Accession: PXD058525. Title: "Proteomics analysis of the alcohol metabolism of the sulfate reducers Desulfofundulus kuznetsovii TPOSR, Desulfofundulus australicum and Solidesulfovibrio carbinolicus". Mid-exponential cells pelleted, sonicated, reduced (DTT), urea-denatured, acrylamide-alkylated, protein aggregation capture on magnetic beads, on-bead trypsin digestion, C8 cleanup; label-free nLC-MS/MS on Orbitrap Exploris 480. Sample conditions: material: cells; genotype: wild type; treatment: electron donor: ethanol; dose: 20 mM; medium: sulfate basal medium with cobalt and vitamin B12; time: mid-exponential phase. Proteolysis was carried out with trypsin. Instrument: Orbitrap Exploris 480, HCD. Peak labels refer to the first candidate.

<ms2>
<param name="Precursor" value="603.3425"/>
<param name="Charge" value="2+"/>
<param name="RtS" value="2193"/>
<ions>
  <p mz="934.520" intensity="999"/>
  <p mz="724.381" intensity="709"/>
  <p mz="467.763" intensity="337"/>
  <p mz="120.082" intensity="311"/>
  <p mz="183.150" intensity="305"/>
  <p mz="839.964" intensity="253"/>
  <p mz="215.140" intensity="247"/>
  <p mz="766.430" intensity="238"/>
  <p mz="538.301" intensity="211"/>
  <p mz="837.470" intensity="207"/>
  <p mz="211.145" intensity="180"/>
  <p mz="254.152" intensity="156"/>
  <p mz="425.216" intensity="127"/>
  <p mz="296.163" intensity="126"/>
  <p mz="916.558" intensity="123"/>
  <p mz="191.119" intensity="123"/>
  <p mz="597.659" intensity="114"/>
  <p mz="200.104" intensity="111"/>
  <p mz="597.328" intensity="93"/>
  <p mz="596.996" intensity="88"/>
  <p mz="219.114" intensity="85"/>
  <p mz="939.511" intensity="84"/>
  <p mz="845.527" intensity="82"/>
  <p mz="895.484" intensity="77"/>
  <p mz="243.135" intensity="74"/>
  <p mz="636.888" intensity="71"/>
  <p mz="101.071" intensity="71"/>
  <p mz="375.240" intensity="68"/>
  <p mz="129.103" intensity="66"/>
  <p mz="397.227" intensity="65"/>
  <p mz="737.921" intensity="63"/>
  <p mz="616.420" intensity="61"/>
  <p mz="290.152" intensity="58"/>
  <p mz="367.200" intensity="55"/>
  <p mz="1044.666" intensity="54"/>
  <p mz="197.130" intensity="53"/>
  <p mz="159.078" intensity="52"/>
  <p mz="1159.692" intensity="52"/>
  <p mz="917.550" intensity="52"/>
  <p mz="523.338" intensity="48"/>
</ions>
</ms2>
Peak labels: 159.078 (b2+), 183.150 (int(LP-CO)), 211.145 (int(LP)), 254.152 (b3-H2O+), 397.227 (int(PIW)), 425.216 (y3+), 467.763 (y7++), 538.301 (y4+), 724.381 (y5+), 837.470 (y6+), 934.520 (y7+)
Proposed peptide: ASLPIWLSYR
Confidence in the match: confident
PTMs: none
Molecular formula: C58H88N14O14
Mass error: +8.3 ppm
Share of listed intensity explained: 53%
Bond coverage: 6 of 9
Source protein: Penicillin-binding protein (C3Y92_04585, A0A4P6HHR4)
Location: 724-733
Observed mass: 1204.670 Da